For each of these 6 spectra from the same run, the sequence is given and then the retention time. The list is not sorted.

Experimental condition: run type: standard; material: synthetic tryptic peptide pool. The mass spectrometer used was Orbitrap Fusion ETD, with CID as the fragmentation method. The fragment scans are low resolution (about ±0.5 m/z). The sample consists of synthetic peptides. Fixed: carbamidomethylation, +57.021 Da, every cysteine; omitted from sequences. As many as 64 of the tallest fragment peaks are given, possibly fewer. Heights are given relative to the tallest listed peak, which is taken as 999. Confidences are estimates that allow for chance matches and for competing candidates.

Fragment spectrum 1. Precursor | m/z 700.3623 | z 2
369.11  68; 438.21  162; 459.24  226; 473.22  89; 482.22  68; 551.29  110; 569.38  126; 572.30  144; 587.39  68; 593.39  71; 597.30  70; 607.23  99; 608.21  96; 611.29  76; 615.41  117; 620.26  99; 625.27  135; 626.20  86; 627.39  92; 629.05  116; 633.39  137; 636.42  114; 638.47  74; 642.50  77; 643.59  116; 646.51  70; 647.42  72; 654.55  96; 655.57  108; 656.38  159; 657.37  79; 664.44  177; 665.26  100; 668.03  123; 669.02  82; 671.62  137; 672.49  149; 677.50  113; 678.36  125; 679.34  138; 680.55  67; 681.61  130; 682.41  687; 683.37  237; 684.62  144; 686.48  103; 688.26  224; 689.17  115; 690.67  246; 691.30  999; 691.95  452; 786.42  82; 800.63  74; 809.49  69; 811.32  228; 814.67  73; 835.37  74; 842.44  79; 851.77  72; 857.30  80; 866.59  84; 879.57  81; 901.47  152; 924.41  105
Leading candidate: QQEIDDVIGQVR (almost certain, 99%)
Assignments: b3-NH3 = 369.11, y4 = 459.24, b4-NH3 = 482.22, y5 = 572.30, b5-NH3 = 597.30, y11^2+ = 636.42, precursor-H2O^2+ = 691.30, y7 = 786.42, b7-NH3 = 811.32, y8 = 901.47, b8-NH3 = 924.41
Eluted at 35.0 min

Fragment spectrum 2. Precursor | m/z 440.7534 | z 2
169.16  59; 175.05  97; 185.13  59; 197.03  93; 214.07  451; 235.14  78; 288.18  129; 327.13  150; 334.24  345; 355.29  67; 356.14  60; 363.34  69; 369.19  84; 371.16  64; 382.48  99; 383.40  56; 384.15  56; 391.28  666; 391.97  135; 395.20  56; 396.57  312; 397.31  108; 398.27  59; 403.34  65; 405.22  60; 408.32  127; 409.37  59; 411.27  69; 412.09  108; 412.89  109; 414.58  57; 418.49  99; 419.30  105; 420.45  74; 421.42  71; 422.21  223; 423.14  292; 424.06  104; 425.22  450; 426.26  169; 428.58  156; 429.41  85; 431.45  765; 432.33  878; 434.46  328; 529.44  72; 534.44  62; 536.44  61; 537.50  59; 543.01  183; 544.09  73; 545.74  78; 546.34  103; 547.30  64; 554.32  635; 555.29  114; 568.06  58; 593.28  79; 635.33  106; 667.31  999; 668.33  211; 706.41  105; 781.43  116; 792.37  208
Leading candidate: VNLEHLR (almost certain, 99%)
Assignments: y1 = 175.05, b2-NH3 = 197.03, b2 = 214.07, y2 = 288.18, b3 = 327.13, y5^2+ = 334.24, y6^2+ = 391.28, y3 = 425.22, y3 isotope = 426.26, precursor-H2O^2+ = 431.45, y4 = 554.32, y4 isotope = 555.29, b5 = 593.28, y5 = 667.31, y5 isotope = 668.33, b6 = 706.41, y6 = 781.43
Eluted at 22.3 min

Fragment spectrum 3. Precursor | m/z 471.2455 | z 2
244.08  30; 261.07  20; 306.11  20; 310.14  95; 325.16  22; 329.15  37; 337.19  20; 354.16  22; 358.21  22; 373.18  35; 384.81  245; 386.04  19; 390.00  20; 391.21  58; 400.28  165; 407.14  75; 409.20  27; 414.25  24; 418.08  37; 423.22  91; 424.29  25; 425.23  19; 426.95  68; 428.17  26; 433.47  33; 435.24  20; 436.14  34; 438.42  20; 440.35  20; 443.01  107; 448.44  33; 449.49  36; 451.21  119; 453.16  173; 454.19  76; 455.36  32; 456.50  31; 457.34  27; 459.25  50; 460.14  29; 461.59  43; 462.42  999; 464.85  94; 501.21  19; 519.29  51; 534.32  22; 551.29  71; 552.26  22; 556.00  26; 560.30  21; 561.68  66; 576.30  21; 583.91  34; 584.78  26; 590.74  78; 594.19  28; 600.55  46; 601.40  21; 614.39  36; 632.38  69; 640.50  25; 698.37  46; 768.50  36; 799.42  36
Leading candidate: AATFQLPGH (almost certain, 99%)
Assignments: b3 = 244.08, y3 = 310.14, b4-H2O = 373.18, b4 = 391.21, y7^2+ = 400.28, y4 = 423.22, y4 isotope = 424.29, precursor-H2O^2+ = 462.42, b5-H2O = 501.21, b5 = 519.29, y5-NH3 = 534.32, y5 = 551.29, y5 isotope = 552.26, b6-H2O = 614.39, b6 = 632.38, y6 = 698.37, b8-H2O = 768.50, y7 = 799.42
Eluted at 31.9 min

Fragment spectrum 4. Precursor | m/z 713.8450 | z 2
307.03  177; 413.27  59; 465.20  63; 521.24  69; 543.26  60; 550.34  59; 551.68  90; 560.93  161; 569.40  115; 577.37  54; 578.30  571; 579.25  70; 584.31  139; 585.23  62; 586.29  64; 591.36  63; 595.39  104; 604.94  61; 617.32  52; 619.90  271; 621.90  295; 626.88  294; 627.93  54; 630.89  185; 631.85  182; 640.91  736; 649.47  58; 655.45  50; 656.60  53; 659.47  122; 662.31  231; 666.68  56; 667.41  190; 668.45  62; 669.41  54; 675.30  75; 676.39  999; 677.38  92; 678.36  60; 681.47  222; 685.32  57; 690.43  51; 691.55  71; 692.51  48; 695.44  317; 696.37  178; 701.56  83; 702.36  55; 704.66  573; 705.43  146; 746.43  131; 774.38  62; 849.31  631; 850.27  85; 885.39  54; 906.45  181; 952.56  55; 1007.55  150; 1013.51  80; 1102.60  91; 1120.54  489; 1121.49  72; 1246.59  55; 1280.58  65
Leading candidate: VVHELPACTLCAG (almost certain, 99%)
Assignments: y3 = 307.03, b4 = 465.20, y5 = 521.24, a5 = 550.34, b10^2+ = 560.93, b5 = 578.30, b5 isotope = 579.25, b11^2+ = 640.91, b6 = 675.30, b12^2+ = 676.39, precursor-H2O^2+ = 704.66, b7 = 746.43, y8 = 849.31, y8 isotope = 850.27, b8 = 906.45, b9 = 1007.55, b10-H2O = 1102.60, b10 = 1120.54, b10 isotope = 1121.49, b11 = 1280.58
Eluted at 31.1 min

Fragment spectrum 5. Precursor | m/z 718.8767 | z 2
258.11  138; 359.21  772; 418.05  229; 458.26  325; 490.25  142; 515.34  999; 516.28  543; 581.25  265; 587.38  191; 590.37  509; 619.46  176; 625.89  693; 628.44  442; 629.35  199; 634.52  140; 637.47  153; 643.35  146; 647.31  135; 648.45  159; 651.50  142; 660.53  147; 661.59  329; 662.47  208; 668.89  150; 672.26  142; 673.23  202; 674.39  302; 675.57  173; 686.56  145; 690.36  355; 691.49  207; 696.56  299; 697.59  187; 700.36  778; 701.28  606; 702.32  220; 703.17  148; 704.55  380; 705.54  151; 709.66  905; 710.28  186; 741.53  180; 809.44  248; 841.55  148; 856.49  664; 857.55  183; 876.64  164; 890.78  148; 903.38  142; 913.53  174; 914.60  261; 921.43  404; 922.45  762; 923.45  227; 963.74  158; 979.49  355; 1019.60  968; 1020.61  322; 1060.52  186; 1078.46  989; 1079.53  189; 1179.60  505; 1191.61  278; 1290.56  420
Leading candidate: DAACYDLLGVLVK (almost certain, 99%)
Assignments: b3 = 258.11, y3 = 359.21, b4 = 418.05, y4 = 458.26, y5 = 515.34, b5 = 581.25, y10^2+ = 590.37, y11^2+ = 625.89, y6 = 628.44, y6 isotope = 629.35, y12^2+ = 661.59, precursor-H2O^2+ = 709.66, y7 = 741.53, b7 = 809.44, y8 = 856.49, y8 isotope = 857.55, b8 = 922.45, b8 isotope = 923.45, b9 = 979.49, y9 = 1019.60, y9 isotope = 1020.61, b10-H2O = 1060.52, b10 = 1078.46, b10 isotope = 1079.53, y10 = 1179.60, b11 = 1191.61, b12 = 1290.56
Eluted at 52.6 min

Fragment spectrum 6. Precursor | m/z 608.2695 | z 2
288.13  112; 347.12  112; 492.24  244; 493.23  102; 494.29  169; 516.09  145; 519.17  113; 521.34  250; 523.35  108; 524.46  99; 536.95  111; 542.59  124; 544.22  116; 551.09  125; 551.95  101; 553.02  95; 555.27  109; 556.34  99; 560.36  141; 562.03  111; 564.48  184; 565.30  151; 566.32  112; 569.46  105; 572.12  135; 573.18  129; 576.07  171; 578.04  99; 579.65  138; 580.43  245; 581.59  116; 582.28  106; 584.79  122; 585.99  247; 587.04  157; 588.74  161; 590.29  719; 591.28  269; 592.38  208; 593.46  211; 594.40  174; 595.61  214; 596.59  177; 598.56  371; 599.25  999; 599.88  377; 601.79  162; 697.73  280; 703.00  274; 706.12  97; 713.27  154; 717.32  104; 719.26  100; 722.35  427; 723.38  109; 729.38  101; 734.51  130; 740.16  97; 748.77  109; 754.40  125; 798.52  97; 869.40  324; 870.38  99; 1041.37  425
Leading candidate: SSGDFDDGFLR (almost certain, 99%)
Assignments: y2 = 288.13, b4 = 347.12, y4 = 492.24, y4 isotope = 493.23, y9^2+ = 521.34, y5-NH3 = 590.29, y5-NH3 isotope = 591.28, precursor-H2O^2+ = 599.25, y6 = 722.35, y6 isotope = 723.38, y7 = 869.40, y7 isotope = 870.38, y9 or b10 = 1041.37
Eluted at 36.6 min